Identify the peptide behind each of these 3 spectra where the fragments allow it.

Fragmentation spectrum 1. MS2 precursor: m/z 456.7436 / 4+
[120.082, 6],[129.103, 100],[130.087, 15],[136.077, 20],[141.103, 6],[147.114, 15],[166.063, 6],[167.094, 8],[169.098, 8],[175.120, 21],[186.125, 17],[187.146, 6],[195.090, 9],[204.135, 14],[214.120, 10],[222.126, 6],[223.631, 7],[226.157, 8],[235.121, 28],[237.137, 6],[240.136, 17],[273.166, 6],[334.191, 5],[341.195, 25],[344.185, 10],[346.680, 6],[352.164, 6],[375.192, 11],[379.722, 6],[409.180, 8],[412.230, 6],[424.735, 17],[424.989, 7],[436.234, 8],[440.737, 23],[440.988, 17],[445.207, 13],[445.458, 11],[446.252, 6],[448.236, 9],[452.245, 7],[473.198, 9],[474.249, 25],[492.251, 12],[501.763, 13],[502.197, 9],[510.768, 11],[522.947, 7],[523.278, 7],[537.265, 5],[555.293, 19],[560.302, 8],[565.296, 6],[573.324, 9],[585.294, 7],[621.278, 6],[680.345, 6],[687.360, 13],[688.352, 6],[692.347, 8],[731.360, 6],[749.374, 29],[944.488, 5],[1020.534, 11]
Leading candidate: unassigned
Observed mass: 1822.945 Da

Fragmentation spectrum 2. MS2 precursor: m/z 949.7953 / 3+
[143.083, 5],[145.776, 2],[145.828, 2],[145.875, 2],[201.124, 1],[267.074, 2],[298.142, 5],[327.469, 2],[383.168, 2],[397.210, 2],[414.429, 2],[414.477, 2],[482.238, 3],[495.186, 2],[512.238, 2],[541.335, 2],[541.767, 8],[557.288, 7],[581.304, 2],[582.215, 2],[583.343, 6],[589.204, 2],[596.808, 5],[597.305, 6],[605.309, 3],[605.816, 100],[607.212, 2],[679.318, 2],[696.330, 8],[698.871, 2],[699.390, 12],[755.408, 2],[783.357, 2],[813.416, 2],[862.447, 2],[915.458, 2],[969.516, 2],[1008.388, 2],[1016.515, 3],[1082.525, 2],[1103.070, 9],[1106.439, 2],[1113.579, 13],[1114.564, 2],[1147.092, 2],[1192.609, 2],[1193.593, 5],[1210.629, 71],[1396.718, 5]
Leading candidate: YQPIFEEQEVDM[Oxidation]EAFLTLTDGDLK
Match confidence: 50%
Other possibilities: something else (prob. 50%)
Observed mass: 2846.364 Da
Peak identities:
862.447,y_8

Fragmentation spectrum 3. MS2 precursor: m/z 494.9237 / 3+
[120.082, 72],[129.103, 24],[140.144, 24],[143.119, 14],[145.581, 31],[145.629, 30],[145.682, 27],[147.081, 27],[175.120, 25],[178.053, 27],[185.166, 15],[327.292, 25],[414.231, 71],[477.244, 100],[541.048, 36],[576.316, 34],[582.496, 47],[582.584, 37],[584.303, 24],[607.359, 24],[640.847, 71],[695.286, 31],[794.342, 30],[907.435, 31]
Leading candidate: SDIDEIVLVGGSTR + a sodium ion in place of a proton (+21.982 Da) (site open)
Match confidence: 90%
Protein match: Endoplasmic reticulum chaperone BiP (HSPA5, P11021)
Organism: Homo sapiens
Observed mass: 1481.749 Da
Peak identities:
175.120,y_1
477.244,y_5
576.316,y_6
584.303,y_11++
640.847,y_12++
695.286,b_6
794.342,b_7
907.435,b_8

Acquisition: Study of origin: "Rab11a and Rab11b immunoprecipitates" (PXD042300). The sample comes from Homo sapiens. Conditions of this sample: strain: HEK293T; material: cell lysate immunoprecipitate; genotype: transient overexpression of 3xFLAG-RAB11B; treatment: pull-down bait: FLAG-RAB11B; extract: anti-FLAG M2 immunoprecipitate, SDS-PAGE in-gel trypsin digest. Proteins were cut into peptides with trypsin. Instrument = Q Exactive HF; fragmentation = HCD.